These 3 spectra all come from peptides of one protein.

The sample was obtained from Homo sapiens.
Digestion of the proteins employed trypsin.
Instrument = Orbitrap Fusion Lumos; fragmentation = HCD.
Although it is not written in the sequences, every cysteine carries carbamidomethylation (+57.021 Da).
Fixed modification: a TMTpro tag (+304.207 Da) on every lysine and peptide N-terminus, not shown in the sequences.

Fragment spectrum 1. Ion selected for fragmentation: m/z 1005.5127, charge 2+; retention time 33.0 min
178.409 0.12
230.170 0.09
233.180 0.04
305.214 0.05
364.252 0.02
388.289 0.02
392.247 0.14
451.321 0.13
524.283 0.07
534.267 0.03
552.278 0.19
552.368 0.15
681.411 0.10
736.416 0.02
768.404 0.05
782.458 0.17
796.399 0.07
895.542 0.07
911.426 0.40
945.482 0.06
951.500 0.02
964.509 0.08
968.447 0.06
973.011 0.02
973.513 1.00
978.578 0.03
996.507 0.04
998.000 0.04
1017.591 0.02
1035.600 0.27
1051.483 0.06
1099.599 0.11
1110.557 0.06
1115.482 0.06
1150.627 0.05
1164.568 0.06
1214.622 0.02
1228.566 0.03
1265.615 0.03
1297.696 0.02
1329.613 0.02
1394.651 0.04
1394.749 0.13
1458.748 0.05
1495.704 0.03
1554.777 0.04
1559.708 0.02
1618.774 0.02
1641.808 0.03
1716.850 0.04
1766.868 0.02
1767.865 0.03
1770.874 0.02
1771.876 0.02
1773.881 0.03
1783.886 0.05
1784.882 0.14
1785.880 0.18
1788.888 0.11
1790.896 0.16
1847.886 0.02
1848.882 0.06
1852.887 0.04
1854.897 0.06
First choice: SCPFDGM[Oxidation]ITETK
Est. probability: 99%
Could also be: -
Peak labels:
305.214 cleaved tag
364.252 a(1)
392.247 b(1)
451.321 y(1)
524.283 a(2)
534.267 b(2)-H2O
552.278 b(2)
552.368 y(2)
681.411 y(3)
768.404 a(4)
782.458 y(4)
796.399 b(4)
895.542 y(5)
911.426 b(5)
968.447 b(6)
973.513 precursor-CH4SO++
978.578 y(6)-CH4SO
996.507 precursor-H2O++
1035.600 y(7)-CH4SO
1051.483 b(7)-CH4SO
1099.599 y(7)
1115.482 b(7)
1150.627 y(8)-CH4SO
1164.568 b(8)-CH4SO
1214.622 y(8)
1228.566 b(8)
1265.615 b(9)-CH4SO
1297.696 y(9)-CH4SO
1329.613 b(9)
1394.651 b(10)-CH4SO
1394.749 y(10)-CH4SO
1458.748 y(10)
1495.704 b(11)-CH4SO
1554.777 y(11)-CH4SO
1559.708 b(11)
1618.774 y(11)

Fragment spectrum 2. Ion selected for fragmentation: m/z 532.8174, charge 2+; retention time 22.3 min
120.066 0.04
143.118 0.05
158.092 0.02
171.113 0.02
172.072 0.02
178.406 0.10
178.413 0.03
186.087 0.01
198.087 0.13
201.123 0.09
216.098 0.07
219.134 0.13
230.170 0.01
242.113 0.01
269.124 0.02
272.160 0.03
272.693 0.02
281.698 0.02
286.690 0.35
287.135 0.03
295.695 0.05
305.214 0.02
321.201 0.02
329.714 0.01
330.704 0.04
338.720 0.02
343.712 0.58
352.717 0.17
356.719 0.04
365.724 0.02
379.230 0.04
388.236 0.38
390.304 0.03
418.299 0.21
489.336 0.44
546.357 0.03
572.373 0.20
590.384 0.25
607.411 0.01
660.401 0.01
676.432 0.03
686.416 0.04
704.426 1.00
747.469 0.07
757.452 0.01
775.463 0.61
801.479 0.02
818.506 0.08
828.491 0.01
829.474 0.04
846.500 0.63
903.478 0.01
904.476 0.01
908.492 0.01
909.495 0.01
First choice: LATNAAVT
Est. probability: 99%
Could also be: -
Peak labels:
120.066 y(1)
143.118 int AV-CO
158.092 int NA-CO
171.113 int AV
186.087 int NA
198.087 int TN-H2O
201.123 y(2)-H2O
216.098 int TN
219.134 y(2)
269.124 int ATN-H2O
272.160 y(3)-H2O
287.135 int ATN
305.214 cleaved tag
390.304 a(1)
418.299 b(1)
489.336 b(2)
572.373 b(3)-H2O
590.384 b(3)
676.432 a(4)
686.416 b(4)-H2O
704.426 b(4)
747.469 a(5)
757.452 b(5)-H2O
775.463 b(5)
818.506 a(6)
828.491 b(6)-H2O
829.474 b(6)-NH3
846.500 b(6)

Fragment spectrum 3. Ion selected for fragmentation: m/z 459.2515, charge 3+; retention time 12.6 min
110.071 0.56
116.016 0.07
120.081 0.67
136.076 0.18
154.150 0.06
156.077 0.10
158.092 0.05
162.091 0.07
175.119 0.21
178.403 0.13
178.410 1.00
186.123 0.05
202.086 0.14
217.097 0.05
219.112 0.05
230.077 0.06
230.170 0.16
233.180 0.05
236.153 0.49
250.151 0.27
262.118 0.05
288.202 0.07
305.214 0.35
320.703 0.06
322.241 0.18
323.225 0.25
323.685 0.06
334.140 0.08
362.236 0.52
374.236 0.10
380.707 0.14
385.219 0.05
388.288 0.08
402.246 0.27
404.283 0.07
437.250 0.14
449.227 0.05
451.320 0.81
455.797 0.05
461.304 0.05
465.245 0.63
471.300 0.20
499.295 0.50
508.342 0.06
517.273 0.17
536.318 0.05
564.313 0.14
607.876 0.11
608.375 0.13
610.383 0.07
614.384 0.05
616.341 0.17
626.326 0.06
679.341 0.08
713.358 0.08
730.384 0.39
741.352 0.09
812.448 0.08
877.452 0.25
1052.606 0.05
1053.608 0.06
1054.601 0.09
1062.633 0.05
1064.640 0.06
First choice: GHFNVDNIR
Est. probability: 99%
Could also be: -
Peak labels:
110.071 immonium H
120.081 immonium F
158.092 y(1)-NH3
175.119 y(1)
230.077 int DN
250.151 b(2)++
262.118 int FN
288.202 y(2)
305.214 cleaved tag
323.685 b(3)++
362.236 b(1)
380.707 b(4)++
385.219 y(3)-NH3
402.246 y(3)
471.300 a(2)
499.295 b(2)
517.273 y(4)
616.341 y(5)
713.358 y(6)-NH3
730.384 y(6)
877.452 y(7)

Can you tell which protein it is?
T-complex protein 1 subunit theta (CCT8, P50990).

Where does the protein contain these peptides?
GHFNVDNIR (195-203), SCPFDGMITETK (243-254), LATNAAVT (510-517).

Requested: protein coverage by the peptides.
29 of 548 residues covered (5%).